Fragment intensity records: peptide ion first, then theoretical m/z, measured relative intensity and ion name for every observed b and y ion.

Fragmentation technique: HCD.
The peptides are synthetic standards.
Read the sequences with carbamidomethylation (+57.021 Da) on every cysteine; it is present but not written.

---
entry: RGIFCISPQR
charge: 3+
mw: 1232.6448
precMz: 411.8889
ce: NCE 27
m_z: [487.262, 400.230, 634.313, 474.282, 600.346, 327.214, 200.619, 175.119, 417.718, 747.397, 244.135, 317.660, 303.178, 237.645, 760.377, 834.429]
int: [1.00, 0.94, 0.60, 0.55, 0.31, 0.22, 0.15, 0.14, 0.14, 0.11, 0.09, 0.08, 0.06, 0.04, 0.03, 0.02]
ion: ["y4", "y3", "b5", "b4", "y5", "b3", "y3^2+", "y1", "b7^2+", "b6", "y4^2+", "b5^2+", "y2", "b4^2+", "y6", "b7"]

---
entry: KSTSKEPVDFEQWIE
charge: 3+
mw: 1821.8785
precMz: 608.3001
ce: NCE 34
m_z: [159.095, 148.060, 688.838, 261.145, 624.809, 781.878, 560.288, 661.352, 486.753, 216.134, 532.309, 857.473, 972.500, 429.240, 1248.611, 1376.669, 317.182, 404.214, 1119.568, 758.404]
int: [1.00, 0.60, 0.41, 0.27, 0.13, 0.11, 0.08, 0.08, 0.05, 0.04, 0.04, 0.04, 0.04, 0.03, 0.03, 0.03, 0.02, 0.02, 0.02, 0.01]
ion: ["b3^2+", "y1", "b12^2+", "y2", "b11^2+", "b13^2+", "b10^2+", "b6", "b9^2+", "b2", "b5", "b8", "b9", "b8^2+", "b11", "b12", "b3", "b4", "b10", "b7"]

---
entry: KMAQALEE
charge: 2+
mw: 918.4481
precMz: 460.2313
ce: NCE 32
m_z: [148.060, 530.276, 643.360, 277.103, 772.402, 459.238]
int: [1.00, 0.66, 0.48, 0.15, 0.15, 0.14]
ion: ["y1", "b5", "b6", "y2", "b7", "b4"]

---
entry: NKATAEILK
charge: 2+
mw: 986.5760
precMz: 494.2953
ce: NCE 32
m_z: [745.445, 674.408, 147.113, 437.274, 260.197, 243.145, 314.182, 486.267, 728.394, 373.281, 573.361, 615.310, 502.324, 841.478, 873.540]
int: [1.00, 0.49, 0.27, 0.20, 0.19, 0.18, 0.16, 0.15, 0.11, 0.10, 0.09, 0.08, 0.04, 0.03, 0.02]
ion: ["y7", "y6", "y1", "y8^2+", "y2", "b2", "b3", "b5", "b7", "y3", "y5", "b6", "y4", "b8", "y8"]